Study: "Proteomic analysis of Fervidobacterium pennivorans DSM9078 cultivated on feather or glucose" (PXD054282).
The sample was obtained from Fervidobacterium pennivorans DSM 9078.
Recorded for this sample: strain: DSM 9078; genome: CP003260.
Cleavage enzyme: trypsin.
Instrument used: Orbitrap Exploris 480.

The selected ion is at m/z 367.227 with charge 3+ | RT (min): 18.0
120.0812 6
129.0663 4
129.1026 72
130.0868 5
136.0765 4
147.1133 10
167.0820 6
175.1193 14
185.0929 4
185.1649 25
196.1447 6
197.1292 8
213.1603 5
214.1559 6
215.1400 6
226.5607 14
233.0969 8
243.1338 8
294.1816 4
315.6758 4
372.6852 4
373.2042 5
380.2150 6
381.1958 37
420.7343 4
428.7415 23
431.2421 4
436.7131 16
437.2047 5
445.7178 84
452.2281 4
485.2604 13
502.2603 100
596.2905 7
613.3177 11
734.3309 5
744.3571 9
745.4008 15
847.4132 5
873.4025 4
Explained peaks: 120.0812 imm F, 129.1026 y1-H2O, 130.0868 y1-NH3, 147.1133 y1, 294.1816 y2, 373.2042 y6^2+, 431.2421 y3, 745.4008 y6
Suggested sequence: LKIGKEHFK [90%]
Modified residues: none; Chemical formula: C52H86N14O12; Calculated mass: 1098.6550 Da; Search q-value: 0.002; Protein match: Aspartate--tRNA ligase (aspS, H9UEJ4); Stretches of unproven order: L1-I3, G4-E6